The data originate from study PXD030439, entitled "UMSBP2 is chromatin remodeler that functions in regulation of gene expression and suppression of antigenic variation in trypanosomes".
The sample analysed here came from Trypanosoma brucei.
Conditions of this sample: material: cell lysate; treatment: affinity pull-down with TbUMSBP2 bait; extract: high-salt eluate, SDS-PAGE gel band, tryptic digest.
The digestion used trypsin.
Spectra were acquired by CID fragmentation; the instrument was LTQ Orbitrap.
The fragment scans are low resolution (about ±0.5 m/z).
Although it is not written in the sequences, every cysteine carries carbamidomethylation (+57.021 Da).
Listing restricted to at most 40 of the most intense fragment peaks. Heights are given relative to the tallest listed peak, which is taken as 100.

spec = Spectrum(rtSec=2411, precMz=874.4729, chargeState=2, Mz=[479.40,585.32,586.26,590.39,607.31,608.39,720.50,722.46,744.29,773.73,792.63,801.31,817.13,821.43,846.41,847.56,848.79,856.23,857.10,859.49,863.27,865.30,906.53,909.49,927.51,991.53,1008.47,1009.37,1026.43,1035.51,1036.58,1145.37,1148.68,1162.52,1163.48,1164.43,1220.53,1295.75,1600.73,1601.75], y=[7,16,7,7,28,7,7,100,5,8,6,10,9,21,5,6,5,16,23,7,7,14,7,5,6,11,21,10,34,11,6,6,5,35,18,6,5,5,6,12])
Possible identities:
- TVLDVNDGLVPLFAM(+15.99)K, probability 0.90
Mods: oxidation on M15
Formula: C79H130N18O24S
Explained intensity: 52%
Bonds covered: 5 of 15
Protein: Eukaryotic translation initiation factor 3 subunit L (Tb10.70.2570, Q38BD7)
Taxon: Trypanosoma brucei
Precursor neutral mass: 1746.931 Da
Marked peaks: y(6) 722.46; y(7) +V 821.43; y(9) +GL 991.53; y(11) +ND 1220.53; b(9) 927.51; b(10) +V 1026.43; b(15) 1601.75; y(5)-H2O 607.31; b(9)-H2O 909.49; b(10)-H2O 1008.47; parent-H2O²⁺ 865.30; y(5)-H2O+i 608.39; b(10)-H2O+i 1009.37